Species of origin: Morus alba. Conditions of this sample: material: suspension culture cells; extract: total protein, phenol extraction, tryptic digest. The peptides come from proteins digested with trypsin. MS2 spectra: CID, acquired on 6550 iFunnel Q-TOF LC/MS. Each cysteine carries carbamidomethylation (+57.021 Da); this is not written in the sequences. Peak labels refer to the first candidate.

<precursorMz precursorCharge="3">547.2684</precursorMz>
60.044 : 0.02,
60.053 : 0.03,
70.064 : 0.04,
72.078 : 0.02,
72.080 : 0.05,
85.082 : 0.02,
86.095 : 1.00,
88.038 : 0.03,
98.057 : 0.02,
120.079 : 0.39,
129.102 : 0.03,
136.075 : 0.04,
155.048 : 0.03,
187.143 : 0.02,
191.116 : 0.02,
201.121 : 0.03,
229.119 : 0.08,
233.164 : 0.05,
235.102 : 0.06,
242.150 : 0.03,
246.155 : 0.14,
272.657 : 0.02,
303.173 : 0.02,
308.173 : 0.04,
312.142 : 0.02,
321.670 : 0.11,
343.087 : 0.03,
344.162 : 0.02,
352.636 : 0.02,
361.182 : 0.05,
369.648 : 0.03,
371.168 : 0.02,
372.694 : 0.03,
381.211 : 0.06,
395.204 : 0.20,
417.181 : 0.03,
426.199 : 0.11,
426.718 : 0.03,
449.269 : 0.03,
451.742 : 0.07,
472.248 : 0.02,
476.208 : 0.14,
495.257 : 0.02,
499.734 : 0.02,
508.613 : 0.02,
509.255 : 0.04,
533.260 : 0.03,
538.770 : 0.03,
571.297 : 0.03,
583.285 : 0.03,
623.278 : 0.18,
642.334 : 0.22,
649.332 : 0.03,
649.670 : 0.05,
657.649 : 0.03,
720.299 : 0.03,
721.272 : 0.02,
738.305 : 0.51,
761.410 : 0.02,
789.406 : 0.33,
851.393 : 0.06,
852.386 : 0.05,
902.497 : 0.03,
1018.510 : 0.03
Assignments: 246.155 (y2), 361.182 (y3), 476.208 (y4), 623.278 (y5), 312.142 (y5++), 738.305 (y6), 851.393 (y7), 426.199 (y7++), 499.734 (y8++), 571.297 (b5), 642.334 (b6), 321.670 (b6++), 789.406 (b7), 395.204 (b7++), 902.497 (b8), 451.742 (b8++), 509.255 (b9++), 720.299 (y6-H2O), 721.272 (y6-NH3), 761.410 (a7), 201.121 (internal ID-CO), 229.119 (internal ID), 495.257 (internal YAFI), 649.332 (internal PGYAFI), 70.064 (immonium P), 86.095 (immonium L/I), 88.038 (immonium D), 120.079 (immonium F), 136.075 (immonium Y)
Potential peptides:
1) RPPGYAFIDFDDAR (0.99)
Formula: C75H106N20O22 | Precursor error: +2.6 ppm | Share of listed intensity explained: 79% | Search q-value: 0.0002